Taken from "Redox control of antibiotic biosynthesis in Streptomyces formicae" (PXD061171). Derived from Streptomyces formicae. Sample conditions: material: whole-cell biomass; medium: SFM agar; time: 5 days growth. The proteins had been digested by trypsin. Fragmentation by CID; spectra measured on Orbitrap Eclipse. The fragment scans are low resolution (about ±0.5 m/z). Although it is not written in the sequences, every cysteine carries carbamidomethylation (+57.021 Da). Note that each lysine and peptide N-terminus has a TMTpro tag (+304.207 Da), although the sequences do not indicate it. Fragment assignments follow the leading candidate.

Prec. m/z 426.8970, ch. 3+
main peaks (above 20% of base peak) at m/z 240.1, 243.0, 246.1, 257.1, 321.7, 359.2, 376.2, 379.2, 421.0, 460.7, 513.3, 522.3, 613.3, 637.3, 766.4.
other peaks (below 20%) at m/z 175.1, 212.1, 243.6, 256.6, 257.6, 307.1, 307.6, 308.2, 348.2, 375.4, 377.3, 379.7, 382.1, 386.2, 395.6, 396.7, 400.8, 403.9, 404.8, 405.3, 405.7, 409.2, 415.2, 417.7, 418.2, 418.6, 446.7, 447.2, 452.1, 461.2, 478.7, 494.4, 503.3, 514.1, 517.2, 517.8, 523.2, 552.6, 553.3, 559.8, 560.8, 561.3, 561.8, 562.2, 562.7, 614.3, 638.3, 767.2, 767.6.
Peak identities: 379.2 b4++, 257.1 b2++, 321.7 b3++, 421.0 parent-H2O+++, 376.2 b1, 637.3 y5, 522.3 y4, 766.4 y6, 513.3 b2, 460.7 b5++, 359.2 y3, 246.1 y2, 638.3 y5 isotope, 377.3 b1 isotope, 175.1 y1, 523.2 y4 isotope, 767.2 y6 isotope, 517.2 b6++, 348.2 a1
Putative peptide: AHEDYIAR - confident
Modifications: only the fixed ones | Mass error: +0.2 ppm | Bonds covered: 7 of 7 | From protein: Putative toxin to DivIC (KY5_3291c, A0A291Q9D8)